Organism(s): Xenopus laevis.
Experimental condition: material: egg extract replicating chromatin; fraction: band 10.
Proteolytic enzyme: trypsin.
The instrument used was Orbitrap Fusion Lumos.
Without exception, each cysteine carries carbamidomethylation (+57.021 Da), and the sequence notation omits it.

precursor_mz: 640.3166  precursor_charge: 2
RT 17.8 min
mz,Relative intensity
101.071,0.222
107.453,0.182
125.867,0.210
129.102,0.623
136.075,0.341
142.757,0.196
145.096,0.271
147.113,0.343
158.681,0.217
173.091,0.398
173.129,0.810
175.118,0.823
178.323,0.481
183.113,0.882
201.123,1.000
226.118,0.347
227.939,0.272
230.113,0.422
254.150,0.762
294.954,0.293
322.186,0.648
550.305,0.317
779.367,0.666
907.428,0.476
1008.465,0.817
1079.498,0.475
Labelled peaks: 175.12 -> y1, 322.19 -> y2, 550.31 -> y4, 779.37 -> y6, 907.43 -> y7, 1008.47 -> y8, 1079.50 -> y9, 201.12 -> b2, 183.11 -> b2-H2O, 254.15 -> b3-H2O, 173.13 -> a2, 145.10 -> internal AT-CO, 173.09 -> internal AT, 230.11 -> internal TQ, 101.07 -> immonium Q
Suggested sequence: LSATQNDEVFR
Estimated confidence: firm
Modifications: none | Elemental formula: C54H86N16O20 | Intensity explained: 72% | Backbone bonds with an ion: 7 of 10 | Measured neutral mass: 1278.619 Da